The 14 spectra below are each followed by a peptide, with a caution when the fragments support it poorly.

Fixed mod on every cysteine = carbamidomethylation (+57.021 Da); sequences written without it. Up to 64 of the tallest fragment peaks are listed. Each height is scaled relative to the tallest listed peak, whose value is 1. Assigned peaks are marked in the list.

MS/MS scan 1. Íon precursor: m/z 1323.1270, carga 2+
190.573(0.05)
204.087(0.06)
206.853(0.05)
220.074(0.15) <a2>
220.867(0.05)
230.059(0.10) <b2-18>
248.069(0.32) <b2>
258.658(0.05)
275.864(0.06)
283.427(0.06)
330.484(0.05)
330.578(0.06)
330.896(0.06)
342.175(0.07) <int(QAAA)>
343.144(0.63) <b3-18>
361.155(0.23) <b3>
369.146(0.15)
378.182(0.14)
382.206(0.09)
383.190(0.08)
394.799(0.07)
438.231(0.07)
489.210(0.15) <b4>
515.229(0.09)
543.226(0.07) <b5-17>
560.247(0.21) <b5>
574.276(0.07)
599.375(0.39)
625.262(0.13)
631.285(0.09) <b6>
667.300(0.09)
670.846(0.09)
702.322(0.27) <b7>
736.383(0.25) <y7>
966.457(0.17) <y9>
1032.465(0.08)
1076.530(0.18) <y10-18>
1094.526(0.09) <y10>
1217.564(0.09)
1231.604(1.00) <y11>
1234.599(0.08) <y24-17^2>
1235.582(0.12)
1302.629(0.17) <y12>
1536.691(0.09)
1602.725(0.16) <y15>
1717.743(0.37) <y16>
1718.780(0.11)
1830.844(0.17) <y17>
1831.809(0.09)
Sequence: CSLQAAAILDANDAHQTETSSSQVK
Conf.: 0.99
Not ruled out: none close
Cleavages seen: 14 of 24; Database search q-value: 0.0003; Source protein: Signal recognition particle subunit SRP68 (SRP68, Q9UHB9); Protein positions: 525-549

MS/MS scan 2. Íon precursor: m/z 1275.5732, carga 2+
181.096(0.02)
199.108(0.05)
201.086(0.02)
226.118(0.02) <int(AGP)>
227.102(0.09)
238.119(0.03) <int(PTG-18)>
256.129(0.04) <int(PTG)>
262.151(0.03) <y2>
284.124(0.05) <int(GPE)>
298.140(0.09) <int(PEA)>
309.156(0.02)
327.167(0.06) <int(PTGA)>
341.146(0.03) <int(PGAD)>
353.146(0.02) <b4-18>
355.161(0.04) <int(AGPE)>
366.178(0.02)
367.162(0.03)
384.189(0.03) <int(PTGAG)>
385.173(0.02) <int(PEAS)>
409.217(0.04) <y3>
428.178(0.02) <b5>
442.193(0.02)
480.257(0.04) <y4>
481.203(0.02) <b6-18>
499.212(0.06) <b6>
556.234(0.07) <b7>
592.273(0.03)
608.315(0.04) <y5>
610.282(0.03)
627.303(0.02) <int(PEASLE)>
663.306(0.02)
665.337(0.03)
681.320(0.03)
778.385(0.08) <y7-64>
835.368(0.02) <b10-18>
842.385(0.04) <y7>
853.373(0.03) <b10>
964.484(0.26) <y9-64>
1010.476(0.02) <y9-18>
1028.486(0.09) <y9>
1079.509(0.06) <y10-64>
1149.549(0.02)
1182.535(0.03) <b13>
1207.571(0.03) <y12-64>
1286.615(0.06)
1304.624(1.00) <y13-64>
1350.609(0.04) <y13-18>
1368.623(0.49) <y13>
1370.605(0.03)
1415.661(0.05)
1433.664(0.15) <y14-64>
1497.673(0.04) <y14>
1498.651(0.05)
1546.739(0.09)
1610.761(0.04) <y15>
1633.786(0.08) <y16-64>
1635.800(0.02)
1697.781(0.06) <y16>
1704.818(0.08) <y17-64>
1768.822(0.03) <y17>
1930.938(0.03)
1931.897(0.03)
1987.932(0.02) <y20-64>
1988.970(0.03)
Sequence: GDPTGAGPEASLEPGADSVSM[+15.9949]QAFSR
Conf.: 0.99
Not ruled out: none close
Cleavages seen: 14 of 25; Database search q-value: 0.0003; Source protein: RNA-binding protein 10 (RBM10, P98175); Protein positions: 473-498

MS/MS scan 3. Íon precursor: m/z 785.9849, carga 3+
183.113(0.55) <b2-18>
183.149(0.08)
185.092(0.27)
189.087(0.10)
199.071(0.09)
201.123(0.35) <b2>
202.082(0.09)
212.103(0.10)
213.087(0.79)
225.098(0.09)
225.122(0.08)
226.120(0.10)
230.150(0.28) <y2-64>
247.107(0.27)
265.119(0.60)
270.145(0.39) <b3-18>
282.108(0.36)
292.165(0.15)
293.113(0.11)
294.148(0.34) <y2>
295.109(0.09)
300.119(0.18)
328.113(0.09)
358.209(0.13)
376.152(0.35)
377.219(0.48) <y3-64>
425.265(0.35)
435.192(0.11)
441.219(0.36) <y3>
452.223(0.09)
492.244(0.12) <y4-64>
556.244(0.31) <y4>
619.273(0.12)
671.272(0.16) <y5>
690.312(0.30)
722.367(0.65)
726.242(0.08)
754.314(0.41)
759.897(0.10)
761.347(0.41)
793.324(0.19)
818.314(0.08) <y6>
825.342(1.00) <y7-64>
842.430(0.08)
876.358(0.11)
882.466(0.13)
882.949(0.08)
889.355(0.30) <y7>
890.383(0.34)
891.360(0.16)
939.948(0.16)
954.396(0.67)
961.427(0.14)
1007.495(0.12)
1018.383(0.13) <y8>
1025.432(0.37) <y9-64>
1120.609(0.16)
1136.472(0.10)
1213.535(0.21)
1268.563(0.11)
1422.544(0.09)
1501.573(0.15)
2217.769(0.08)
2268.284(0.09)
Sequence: ISSPDYKDCNSAEAM[+15.9949]DDFM[+15.9949]K
Conf.: 0.90
Not ruled out: none close
Cleavages seen: 8 of 19; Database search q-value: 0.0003; Source protein: 6-phosphofructo-2-kinase/fructose-2,6-bisphosphatase 3 (PFKFB3, Q16875); Protein positions: 170-189

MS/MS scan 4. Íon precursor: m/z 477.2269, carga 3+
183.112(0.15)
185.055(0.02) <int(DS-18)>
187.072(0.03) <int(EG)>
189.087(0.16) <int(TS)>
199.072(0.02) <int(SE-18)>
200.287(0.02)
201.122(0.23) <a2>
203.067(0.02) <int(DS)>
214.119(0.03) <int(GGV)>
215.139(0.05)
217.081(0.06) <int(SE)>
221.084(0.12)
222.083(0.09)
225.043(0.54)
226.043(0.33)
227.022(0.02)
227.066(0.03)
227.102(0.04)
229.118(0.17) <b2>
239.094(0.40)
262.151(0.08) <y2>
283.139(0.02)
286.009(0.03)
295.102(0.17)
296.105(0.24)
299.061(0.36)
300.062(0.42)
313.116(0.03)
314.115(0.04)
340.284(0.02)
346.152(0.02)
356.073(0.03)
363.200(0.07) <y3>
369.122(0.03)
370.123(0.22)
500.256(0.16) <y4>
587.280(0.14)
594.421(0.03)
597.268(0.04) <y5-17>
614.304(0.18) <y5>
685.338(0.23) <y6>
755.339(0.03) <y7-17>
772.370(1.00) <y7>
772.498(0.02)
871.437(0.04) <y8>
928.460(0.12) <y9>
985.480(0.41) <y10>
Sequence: IDSEGGVSANHTSR
Conf.: 0.99
Not ruled out: none close
Cleavages seen: 10 of 13; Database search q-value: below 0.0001; Source protein: Peroxisomal multifunctional enzyme type 2 (HSD17B4, P51659); Protein positions: 302-315

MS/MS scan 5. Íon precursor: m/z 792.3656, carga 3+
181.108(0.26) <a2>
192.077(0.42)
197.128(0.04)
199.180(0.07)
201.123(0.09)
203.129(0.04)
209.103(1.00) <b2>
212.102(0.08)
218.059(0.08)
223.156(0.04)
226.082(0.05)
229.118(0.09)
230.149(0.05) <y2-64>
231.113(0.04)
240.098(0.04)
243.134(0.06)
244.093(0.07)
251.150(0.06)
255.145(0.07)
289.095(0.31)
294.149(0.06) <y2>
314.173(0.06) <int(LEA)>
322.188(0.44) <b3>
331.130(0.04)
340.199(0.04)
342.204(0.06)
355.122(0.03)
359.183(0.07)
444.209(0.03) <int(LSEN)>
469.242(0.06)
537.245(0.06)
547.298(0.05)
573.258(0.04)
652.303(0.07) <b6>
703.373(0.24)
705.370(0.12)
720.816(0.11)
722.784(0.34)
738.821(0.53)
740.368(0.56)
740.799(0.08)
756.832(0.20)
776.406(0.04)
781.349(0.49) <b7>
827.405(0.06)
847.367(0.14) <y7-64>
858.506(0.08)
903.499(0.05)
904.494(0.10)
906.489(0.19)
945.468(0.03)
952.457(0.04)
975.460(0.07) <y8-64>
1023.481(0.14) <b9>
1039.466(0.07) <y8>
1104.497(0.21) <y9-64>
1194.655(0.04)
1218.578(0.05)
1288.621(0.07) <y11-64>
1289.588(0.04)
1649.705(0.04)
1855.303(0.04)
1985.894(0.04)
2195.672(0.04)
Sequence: AHLSENELEALEKNDMEQM[+15.9949]K
Conf.: 0.85
Not ruled out: AHLSENELEALEKNDM[+15.9949]EQMK (prob. 0.05)
These differ only in where the modification sits.
Cleavages seen: 7 of 19; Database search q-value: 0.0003; Source protein: RNA-binding protein 10 (RBM10, P98175); Protein positions: 794-813

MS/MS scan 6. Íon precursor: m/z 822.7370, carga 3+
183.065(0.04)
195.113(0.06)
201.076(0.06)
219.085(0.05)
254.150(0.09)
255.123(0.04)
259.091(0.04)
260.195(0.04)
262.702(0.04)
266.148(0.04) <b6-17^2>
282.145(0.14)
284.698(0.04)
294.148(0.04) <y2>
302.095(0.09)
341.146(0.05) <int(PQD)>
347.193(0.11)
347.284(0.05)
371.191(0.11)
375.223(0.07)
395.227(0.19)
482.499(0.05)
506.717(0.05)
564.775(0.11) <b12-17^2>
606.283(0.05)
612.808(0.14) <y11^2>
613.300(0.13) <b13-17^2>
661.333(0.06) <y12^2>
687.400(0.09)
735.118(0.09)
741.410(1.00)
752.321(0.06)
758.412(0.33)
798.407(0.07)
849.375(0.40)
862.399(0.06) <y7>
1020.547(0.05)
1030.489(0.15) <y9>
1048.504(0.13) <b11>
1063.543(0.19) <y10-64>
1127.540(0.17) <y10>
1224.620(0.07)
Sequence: AKPPPGGGEQEPPPPPAPQDVEM[+15.9949]K
Conf.: 0.90
Not ruled out: none close
Cleavages seen: 7 of 23; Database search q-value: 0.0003; Source protein: 26S proteasome non-ATPase regulatory subunit 3 (PSMD3, O43242); Protein positions: 15-38

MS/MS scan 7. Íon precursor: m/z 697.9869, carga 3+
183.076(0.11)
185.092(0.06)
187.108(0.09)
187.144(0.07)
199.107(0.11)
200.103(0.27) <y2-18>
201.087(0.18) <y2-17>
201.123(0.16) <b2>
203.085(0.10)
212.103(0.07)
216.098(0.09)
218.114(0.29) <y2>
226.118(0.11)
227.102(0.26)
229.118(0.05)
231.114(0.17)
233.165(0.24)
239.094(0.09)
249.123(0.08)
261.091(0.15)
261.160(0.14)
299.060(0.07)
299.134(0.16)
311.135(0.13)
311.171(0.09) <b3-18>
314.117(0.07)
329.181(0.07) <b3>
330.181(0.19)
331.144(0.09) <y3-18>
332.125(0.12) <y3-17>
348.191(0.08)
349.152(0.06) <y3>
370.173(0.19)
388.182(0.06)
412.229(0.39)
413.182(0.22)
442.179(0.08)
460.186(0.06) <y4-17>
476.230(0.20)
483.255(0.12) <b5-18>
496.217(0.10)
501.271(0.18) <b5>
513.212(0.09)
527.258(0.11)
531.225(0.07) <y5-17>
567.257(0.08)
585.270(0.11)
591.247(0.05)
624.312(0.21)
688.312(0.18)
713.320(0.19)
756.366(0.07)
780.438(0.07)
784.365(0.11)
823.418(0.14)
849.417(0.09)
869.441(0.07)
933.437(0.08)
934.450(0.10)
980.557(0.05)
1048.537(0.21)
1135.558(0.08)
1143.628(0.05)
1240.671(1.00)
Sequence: ISQTAPEWTAQAMEAQMAQ
Conf.: 0.90
Not ruled out: none close
Cleavages seen: 5 of 18; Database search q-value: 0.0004; Source protein: COP9 signalosome complex subunit 4 (COPS4, Q9BT78); Protein positions: 388-406

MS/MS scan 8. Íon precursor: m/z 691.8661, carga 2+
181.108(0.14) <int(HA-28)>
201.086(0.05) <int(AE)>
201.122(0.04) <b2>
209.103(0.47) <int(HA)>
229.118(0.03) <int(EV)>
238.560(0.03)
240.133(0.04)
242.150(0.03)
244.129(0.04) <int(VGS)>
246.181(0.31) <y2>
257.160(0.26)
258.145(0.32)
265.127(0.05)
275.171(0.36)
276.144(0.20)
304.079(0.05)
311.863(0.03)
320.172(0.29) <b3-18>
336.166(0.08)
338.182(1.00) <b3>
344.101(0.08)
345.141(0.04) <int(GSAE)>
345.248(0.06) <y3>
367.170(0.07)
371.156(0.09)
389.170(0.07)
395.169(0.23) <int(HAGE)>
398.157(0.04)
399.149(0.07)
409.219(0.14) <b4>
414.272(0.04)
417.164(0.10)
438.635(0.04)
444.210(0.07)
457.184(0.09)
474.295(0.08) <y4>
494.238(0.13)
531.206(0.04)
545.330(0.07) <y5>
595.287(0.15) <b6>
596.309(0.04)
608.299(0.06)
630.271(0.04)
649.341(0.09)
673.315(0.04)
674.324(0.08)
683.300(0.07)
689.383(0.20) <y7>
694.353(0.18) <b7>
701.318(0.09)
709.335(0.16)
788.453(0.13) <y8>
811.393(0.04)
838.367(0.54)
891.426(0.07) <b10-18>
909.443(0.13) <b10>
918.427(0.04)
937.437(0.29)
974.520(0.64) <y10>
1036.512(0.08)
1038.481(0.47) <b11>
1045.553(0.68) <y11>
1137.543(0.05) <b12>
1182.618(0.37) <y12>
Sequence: TVHAGEVGSAEVVK
Conf.: 0.99
Not ruled out: none close
Cleavages seen: 9 of 13; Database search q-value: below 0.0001; Source protein: Adenosine deaminase (ADA, P00813); Protein positions: 212-225

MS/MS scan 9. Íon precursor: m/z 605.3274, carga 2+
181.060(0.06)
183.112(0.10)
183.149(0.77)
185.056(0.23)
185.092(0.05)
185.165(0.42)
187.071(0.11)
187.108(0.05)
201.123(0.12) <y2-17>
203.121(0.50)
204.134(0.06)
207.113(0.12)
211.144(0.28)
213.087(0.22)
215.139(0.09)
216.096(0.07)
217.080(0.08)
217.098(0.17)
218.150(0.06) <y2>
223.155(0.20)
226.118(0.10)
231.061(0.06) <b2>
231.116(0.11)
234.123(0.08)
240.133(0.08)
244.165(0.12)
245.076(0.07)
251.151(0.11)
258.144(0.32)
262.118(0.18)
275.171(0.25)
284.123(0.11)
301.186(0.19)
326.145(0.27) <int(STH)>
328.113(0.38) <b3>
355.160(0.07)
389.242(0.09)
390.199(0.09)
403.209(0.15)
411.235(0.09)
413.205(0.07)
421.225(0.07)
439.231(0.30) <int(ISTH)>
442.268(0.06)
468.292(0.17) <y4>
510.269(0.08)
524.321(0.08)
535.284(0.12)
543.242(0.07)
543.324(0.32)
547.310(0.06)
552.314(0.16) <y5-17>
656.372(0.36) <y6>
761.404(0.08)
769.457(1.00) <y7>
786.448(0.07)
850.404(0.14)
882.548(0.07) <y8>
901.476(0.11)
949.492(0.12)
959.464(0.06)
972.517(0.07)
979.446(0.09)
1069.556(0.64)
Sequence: DDPIISTHLAK
Conf.: 0.99
Not ruled out: none close
Cleavages seen: 6 of 10; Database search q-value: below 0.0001; Source protein: 26S proteasome non-ATPase regulatory subunit 11 (PSMD11, O00231); Protein positions: 315-325

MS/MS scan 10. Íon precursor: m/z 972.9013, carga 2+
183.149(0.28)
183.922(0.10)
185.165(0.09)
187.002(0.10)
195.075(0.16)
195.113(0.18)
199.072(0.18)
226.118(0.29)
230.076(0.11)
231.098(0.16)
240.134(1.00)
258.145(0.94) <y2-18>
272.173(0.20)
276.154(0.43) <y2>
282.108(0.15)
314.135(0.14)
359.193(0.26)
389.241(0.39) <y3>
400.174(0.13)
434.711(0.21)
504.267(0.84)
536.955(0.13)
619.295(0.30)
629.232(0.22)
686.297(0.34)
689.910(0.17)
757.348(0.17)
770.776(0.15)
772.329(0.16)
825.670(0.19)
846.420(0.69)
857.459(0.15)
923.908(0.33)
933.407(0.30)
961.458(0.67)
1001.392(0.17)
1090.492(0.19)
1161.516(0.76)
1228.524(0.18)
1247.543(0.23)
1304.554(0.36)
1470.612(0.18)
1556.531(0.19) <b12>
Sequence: CHDCSQPCPWPMIEK
Conf.: 0.60
Not ruled out: none of these (prob. 0.40)

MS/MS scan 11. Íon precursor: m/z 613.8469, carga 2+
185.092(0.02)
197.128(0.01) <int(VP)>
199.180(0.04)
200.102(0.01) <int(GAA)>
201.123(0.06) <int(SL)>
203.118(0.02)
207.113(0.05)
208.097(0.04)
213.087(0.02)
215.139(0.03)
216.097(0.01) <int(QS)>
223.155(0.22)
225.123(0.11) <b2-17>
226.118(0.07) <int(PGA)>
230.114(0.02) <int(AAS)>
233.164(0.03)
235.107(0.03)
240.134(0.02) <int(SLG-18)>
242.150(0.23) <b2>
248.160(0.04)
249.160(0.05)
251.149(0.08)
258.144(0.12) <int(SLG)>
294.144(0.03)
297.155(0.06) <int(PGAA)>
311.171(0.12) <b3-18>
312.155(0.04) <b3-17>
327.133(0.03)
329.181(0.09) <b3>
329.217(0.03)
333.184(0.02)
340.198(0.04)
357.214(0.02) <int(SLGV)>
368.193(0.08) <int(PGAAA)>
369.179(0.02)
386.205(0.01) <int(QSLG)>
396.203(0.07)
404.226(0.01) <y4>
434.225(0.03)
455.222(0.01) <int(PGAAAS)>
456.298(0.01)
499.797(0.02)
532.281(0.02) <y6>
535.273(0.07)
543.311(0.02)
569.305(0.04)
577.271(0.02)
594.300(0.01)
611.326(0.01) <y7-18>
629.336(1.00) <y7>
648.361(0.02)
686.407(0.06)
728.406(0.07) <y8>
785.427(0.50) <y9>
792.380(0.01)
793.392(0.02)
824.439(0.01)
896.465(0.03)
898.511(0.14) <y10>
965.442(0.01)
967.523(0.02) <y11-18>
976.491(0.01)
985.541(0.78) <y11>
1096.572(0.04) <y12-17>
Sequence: LQSLGVPGAAASR
Conf.: 0.99
Not ruled out: none close
Cleavages seen: 7 of 12; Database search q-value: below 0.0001; Source protein: Magnesium-dependent phosphatase 1 (MDP1, Q86V88); Protein positions: 58-70

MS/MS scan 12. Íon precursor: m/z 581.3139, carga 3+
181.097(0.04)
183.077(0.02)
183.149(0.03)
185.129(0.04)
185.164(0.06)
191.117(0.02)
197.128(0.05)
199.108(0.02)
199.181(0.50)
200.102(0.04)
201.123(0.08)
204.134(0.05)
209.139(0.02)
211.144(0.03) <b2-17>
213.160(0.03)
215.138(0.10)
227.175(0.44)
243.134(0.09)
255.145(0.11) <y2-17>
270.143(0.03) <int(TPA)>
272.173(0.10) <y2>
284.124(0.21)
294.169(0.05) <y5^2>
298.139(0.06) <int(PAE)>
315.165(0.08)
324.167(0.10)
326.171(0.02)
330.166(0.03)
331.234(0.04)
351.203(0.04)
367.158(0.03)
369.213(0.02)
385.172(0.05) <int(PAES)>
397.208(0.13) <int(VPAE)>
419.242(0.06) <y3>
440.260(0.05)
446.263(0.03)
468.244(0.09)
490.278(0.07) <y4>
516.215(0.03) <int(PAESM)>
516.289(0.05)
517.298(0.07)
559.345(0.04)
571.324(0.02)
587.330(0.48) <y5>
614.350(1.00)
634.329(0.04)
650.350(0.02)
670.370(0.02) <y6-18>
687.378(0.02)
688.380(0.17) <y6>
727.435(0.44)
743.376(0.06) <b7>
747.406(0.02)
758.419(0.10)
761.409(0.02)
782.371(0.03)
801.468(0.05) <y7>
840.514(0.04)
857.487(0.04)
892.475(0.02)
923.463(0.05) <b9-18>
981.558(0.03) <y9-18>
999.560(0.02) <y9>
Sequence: KVPAESMPTLTPAFPR
Conf.: 0.90
Not ruled out: none close
Cleavages seen: 7 of 15; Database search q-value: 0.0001; Source protein: Lysine-specific demethylase 3B (KDM3B, Q7LBC6); Protein positions: 592-607

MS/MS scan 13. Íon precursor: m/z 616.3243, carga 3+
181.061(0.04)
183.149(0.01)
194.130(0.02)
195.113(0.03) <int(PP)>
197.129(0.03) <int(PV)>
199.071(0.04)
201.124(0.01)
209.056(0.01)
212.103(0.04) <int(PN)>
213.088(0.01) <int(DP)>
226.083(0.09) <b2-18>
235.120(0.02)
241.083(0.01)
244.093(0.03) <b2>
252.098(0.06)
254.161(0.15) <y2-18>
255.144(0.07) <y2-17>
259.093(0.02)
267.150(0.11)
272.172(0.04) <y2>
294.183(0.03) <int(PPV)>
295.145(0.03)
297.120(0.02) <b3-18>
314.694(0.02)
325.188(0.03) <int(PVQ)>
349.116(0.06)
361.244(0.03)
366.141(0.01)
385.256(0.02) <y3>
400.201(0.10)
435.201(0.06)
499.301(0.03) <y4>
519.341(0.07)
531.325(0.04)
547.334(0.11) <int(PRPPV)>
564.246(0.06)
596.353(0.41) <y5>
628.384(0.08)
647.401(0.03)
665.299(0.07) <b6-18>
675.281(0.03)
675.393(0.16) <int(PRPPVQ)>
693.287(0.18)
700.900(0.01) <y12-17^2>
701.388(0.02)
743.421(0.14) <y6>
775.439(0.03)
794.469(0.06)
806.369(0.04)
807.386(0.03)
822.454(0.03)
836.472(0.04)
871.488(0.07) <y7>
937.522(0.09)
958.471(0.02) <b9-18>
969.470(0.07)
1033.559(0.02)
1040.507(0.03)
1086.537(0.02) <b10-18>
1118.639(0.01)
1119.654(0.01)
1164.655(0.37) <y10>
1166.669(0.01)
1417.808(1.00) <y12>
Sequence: ENADPRPPVQFPNLPR
Conf.: 0.99
Not ruled out: none close
Cleavages seen: 9 of 15; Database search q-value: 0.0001; Source protein: Protein DDI1 homolog 2 (DDI2, Q5TDH0); Protein positions: 78-93

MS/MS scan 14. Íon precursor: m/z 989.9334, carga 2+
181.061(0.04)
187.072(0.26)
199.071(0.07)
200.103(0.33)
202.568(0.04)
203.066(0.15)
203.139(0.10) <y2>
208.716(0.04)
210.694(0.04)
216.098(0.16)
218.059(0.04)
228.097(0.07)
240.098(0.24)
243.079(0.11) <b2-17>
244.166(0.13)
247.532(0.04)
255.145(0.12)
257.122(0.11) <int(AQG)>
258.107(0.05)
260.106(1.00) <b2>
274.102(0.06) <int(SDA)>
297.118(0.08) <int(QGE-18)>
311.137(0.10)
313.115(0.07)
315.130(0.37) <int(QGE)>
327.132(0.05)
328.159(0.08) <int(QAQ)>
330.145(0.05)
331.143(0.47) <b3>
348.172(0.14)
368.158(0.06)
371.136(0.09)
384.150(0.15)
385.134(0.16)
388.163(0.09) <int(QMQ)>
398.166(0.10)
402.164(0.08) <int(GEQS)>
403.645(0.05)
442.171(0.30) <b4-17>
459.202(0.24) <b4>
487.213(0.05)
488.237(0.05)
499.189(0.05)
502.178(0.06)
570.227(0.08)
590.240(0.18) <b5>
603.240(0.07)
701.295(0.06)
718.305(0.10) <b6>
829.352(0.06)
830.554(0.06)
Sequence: MQAQMQQSQAQGEQSDAL
Conf.: 0.90
Not ruled out: none close
Cleavages seen: 6 of 17; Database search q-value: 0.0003; Source protein: Septin-1 (SEPTIN1, Q8WYJ6); Protein positions: 355-372

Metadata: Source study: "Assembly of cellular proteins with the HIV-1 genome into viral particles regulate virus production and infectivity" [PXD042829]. The origin of the sample is Homo sapiens. The digesting enzyme was trypsin. Spectrometer: Q Exactive. Where isotope peaks gave a fragment's charge, it was converted to its singly charged m/z.